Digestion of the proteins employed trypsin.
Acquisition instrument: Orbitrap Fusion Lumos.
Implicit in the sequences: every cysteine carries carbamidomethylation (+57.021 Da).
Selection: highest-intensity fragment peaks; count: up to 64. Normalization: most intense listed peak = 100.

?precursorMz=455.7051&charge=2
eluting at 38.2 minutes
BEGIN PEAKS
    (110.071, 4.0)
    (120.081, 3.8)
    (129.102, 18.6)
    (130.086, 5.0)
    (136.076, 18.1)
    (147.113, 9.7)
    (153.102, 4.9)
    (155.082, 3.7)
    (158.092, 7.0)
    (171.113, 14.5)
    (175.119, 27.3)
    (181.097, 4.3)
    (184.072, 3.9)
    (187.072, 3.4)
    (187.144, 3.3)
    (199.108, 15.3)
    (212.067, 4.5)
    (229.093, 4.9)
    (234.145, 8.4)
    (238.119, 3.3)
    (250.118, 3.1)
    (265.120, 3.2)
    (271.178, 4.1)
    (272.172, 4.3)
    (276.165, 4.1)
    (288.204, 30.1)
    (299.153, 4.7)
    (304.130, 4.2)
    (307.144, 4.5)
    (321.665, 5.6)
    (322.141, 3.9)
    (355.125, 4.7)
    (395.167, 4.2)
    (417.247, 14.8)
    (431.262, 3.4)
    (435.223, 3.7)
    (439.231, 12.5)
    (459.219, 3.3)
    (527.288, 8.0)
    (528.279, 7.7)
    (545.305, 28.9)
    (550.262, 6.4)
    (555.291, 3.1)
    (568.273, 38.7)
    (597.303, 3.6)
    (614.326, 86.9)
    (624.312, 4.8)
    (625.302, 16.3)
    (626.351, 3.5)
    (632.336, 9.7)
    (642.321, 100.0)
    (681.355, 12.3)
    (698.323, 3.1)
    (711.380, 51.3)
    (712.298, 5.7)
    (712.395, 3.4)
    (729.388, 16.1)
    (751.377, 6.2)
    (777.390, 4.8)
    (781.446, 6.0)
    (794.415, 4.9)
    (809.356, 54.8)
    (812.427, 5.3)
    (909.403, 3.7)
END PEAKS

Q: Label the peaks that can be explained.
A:
* 158.092 = y1-NH3+
* 171.113 = a2+
* 175.119 = y1+
* 181.097 = b2-H2O+
* 199.108 = b2+
* 271.178 = y2-NH3+
* 288.204 = y2+
* 417.247 = y3+
* 528.279 = y4-NH3+
* 545.305 = y4+
* 614.326 = y5-H3PO4+
* 711.380 = y6-H3PO4+
* 712.298 = y5+
* 809.356 = y6+

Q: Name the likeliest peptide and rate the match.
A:
1) TPS[+79.9663]QELR: 95%
2) T[+79.9663]PSQELR: 5%
Localization is not certain.

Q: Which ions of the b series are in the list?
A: b2.

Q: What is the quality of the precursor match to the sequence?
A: The m/z should be 455.7051 in theory, so the error is -0.1 ppm.

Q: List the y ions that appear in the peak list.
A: y1, y2, y3, y4, y5 and y6.

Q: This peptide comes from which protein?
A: Uncharacterized protein (g.28025, A0A1B6EZP3, Cuerna arida), residues 75 to 81 (other genes whose proteins hold it: 2).